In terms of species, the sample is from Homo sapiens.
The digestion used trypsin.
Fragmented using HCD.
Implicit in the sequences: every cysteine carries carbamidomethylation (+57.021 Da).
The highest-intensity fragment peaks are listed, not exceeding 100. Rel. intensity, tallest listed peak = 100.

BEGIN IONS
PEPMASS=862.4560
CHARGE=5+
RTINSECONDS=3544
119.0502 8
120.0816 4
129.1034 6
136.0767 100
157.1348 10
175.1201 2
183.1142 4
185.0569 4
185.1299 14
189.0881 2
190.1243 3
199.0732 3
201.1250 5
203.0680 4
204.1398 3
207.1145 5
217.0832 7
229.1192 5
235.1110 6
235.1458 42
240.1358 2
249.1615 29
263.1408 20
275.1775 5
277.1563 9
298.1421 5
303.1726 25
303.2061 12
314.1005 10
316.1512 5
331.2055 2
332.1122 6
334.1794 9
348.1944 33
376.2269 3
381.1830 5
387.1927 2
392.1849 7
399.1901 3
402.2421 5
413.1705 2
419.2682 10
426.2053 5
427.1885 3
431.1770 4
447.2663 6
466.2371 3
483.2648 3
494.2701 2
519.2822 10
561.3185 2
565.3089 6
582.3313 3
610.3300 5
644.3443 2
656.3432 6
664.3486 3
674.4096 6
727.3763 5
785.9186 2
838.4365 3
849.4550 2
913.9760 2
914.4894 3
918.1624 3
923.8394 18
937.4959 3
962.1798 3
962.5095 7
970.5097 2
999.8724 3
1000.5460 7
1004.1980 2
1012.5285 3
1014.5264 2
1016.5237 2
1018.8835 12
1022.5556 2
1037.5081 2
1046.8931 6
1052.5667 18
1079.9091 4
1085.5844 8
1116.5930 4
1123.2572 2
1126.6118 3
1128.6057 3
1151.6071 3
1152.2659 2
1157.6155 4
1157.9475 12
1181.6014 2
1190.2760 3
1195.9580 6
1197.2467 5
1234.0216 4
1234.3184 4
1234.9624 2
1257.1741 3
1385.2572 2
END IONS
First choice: LAYVYLDSEVTGLDTRPFQLTVEKLEMALREAHSEGVK
ID confidence: 99%
PTMs: none
Formula: C192H307N49O61S
Precursor mass error: +6.7 ppm
Matched intensity: 75%
Backbone bonds with an ion: 21 of 37
Protein: 1-aminocyclopropane-1-carboxylate synthase-like protein 1 (ACCS, Q96QU6)
Protein positions: 210-247
Organism: Homo sapiens
Neutral mass: 4307.244 Da
Residues the ladder does not order: L1-A2, T15-V22, K24-E26, M27-L29, R30-E31, S34-E35, G36-K38
Peak assignments:
y3: 303.2061
y5: 519.2822
y6: 656.3432
y7: 727.3763
y9: 1012.5285
y12++: 664.3486
y15++: 849.4550
y16++: 913.9760
y24++: 1385.2572
y24+++: 923.8394
y25+++: 962.1798
y26+++: 999.8724
y27+++: 1018.8835
y28+++: 1052.5667
y29+++: 1085.5844
y30+++: 1128.6057
y31+++: 1157.6155
y32+++: 1195.9580
b2: 185.1299
b3: 348.1944
b4: 447.2663
b5: 610.3300
b7: 838.4365
y1-H2O: 129.1034
a2: 157.1348
a4: 419.2682
a5: 582.3313
internal-VT-H2O: 183.1142
internal-DS-H2O: 185.0569
internal-SE-CO: 189.0881
internal-SE-H2O: 199.0732
internal-VT: 201.1250
internal-DS: 203.0680
internal-AY-CO: 207.1145
internal-SE: 217.0832
internal-LD: 229.1192
internal-AY: 235.1110
internal-YV-CO: 235.1458
internal-YL-CO: 249.1615
internal-YV: 263.1408
internal-YL: 277.1563
internal-LDS-H2O: 298.1421
internal-DSE-H2O: 314.1005
internal-LDS: 316.1512
internal-DSE: 332.1122
internal-AYV: 334.1794
internal-VYL: 376.2269
internal-EVTG: 387.1927
internal-YLD: 392.1849
internal-YVY: 426.2053
imm(F): 120.0816
imm(Y): 136.0767
y25+++ M+1: 962.5095
y31+++ M+1: 1157.9475